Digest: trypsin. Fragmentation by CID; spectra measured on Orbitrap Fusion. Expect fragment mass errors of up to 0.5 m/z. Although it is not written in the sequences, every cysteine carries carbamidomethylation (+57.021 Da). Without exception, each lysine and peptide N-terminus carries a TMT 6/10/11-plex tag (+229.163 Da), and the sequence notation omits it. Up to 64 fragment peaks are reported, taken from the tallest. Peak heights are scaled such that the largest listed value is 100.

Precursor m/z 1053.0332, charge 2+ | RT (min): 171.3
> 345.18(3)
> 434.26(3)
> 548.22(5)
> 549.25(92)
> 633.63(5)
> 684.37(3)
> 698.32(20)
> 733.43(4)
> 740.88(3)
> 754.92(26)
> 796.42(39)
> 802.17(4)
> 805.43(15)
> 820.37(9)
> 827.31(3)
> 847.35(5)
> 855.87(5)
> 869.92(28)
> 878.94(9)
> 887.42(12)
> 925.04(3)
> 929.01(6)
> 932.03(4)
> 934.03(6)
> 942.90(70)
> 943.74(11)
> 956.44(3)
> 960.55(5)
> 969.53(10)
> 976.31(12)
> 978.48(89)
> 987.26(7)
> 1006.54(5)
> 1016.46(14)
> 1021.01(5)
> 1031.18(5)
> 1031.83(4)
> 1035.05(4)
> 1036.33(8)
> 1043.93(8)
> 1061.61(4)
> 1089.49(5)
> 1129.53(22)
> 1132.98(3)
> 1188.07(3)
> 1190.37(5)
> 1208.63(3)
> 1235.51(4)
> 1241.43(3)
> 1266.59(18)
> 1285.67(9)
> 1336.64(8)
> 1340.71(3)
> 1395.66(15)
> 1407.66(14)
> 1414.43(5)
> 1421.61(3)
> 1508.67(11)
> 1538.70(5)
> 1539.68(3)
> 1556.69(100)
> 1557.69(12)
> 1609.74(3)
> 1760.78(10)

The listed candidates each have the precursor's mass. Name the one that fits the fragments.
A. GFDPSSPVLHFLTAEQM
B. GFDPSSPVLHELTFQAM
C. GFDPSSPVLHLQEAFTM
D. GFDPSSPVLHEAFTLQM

Result: B, GFDPSSPVLHELTFQAM. The matched b and y ions number 13 for A, 21 for B, 13 for C and 15 for D.

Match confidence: near certain
Peak labels: 434.26 -> b2 | 549.25 -> b3 | 698.32 -> b11(2+) | 733.43 -> b5 | 754.92 -> b12(2+) | 796.42 -> b13-H2O(2+) | 805.43 -> b13(2+) | 820.37 -> b6 | 827.31 -> y15-H2O(2+) | 869.92 -> b14-H2O(2+) | 878.94 -> b14(2+) | 942.90 -> b15(2+) | 969.53 -> b16-H2O(2+) | 976.31 -> y8 | 978.48 -> b16(2+) | 1016.46 -> b8 | 1043.93 -> parent-H2O(2+) | 1089.49 -> y9 | 1129.53 -> b9 | 1266.59 -> b10 | 1285.67 -> y11 | 1395.66 -> b11 | 1508.67 -> b12 | 1538.70 -> y14-H2O | 1556.69 -> y14 | 1557.69 -> y14 isotope | 1609.74 -> b13